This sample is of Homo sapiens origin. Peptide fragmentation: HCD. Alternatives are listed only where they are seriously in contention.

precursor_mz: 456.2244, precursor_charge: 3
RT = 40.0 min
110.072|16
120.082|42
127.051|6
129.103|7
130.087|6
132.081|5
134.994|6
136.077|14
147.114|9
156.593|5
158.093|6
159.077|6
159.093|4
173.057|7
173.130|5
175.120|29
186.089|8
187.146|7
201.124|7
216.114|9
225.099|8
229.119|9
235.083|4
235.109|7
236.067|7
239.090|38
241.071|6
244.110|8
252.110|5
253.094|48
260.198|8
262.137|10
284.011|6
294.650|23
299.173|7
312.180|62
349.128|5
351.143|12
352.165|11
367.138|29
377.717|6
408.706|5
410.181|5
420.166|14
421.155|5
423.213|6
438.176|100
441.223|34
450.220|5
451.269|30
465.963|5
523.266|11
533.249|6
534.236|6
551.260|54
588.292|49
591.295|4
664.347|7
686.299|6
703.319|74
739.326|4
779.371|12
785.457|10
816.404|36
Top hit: DHNAILDFEHR
Chance of being right: 99%
PTMs: none
Monoisotopic mass: 1365.6426 Da
From protein: Retroviral-like aspartic protease 1 (ASPRV1, Q53RT3)
Residues: 291-301
Organism: Homo sapiens
Observed mass: 1365.651 Da
Order not fixed by the main ion series: D1-H2
Fragment matches:
mz,ion
175.120,y_1
312.180,y_2
156.593,y_2²⁺
441.223,y_3
588.292,y_4
294.650,y_4²⁺
703.319,y_5
352.165,y_5²⁺
816.404,y_6
408.706,y_6²⁺
253.094,b_2
127.051,b_2²⁺
367.138,b_3
438.176,b_4
551.260,b_5
664.347,b_6
779.371,b_7
158.093,y_1-NH3
423.213,y_3-H2O
686.299,y_5-NH3
235.083,b_2-H2O
349.128,b_3-H2O
420.166,b_4-H2O
533.249,b_5-H2O
534.236,b_5-NH3
225.099,a_2
410.181,a_4
523.266,a_5
450.220,parent-H2O³⁺
186.089,NA internal
201.124,LD-CO internal
229.119,LD internal
252.110,HN internal
299.173,NAI internal
110.072,imm(H)
120.082,imm(F)